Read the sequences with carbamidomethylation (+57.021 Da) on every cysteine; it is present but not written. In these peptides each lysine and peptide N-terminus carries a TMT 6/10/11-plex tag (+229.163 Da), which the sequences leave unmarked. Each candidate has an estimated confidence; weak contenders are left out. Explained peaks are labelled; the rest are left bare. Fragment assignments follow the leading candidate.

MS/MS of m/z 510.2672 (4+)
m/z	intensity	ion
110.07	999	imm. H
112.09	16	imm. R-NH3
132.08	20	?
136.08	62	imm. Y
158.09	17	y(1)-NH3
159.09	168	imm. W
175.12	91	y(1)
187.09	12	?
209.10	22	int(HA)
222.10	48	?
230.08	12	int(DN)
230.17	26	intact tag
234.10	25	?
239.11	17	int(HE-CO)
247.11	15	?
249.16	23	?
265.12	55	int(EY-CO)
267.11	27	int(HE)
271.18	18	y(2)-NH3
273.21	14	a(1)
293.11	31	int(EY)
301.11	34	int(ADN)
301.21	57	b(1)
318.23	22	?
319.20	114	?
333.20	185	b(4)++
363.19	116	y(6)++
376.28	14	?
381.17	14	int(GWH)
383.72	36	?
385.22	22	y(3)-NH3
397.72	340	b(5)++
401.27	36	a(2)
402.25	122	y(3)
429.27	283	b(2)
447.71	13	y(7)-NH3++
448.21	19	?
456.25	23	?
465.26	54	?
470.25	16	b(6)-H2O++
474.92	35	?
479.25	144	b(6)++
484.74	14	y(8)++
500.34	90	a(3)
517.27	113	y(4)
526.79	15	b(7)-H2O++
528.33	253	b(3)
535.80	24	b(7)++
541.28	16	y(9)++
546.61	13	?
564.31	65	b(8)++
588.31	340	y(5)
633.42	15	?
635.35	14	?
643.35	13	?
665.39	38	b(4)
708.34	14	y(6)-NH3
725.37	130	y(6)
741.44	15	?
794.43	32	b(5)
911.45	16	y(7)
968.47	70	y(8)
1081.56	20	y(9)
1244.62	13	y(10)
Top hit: AQVHEYLGWHADNIR [99%]
Modified residues: only the fixed ones | Elemental formula: C89[13C]4H137N26[15N]O25 | Precursor mass error: +0.7 ppm | Intensity explained: 89% | Cleavages seen: 13 of 14 | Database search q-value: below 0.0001 | Protein's organism: Mus musculus | Residues the ladder does not order: N13-I14

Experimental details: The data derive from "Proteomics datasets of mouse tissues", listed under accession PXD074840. Organism: Mus musculus. Protein cleavage by trypsin. Data were collected with HCD fragmentation on Orbitrap Exploris 240.